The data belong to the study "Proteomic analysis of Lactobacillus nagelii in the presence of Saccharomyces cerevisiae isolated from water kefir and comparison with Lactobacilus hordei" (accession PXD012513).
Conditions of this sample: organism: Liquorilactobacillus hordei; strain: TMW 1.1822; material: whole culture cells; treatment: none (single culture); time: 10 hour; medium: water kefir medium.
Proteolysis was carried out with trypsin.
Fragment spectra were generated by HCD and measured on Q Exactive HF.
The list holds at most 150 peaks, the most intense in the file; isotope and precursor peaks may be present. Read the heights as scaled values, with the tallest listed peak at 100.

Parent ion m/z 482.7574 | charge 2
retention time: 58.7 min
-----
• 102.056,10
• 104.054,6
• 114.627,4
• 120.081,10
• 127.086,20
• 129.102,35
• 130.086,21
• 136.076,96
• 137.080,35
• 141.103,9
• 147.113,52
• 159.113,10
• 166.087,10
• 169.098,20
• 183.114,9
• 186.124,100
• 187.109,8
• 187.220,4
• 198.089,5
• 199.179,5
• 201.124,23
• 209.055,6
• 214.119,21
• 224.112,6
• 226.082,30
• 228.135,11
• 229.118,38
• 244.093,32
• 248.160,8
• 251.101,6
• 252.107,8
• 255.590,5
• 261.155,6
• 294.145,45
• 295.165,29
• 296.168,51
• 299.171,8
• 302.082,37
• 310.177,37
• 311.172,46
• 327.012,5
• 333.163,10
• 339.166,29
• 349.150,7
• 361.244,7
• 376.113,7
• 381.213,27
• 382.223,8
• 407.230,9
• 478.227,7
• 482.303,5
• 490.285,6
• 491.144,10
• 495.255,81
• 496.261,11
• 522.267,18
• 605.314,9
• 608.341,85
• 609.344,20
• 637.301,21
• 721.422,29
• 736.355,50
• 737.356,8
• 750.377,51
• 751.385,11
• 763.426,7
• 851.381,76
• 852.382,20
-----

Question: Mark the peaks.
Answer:
mz,ion
147.113,y1 +K
310.177,y2 +Y
381.213,y3 +A
495.255,y4 +N
608.341,y5 +L
721.422,y6 +I
244.093,b2 +EN
129.102,y1-H2O
130.086,y1-NH3
478.227,y4-NH3
226.082,b2-H2O
339.166,b3-H2O
102.056,a1
299.171,int. LNA
349.150,int. NAY
136.076,immonium Y
496.261,y4+i
609.344,y5+i

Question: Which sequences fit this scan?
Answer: {"ENILNAYK": "99%"}
Probably co-isolated: IDMDEITK, charge 2, m/z 482.74; its peaks: b2 229.118, y2 248.160, y3 361.244, y4 490.285, y5 605.314, y6 736.355, y7 851.381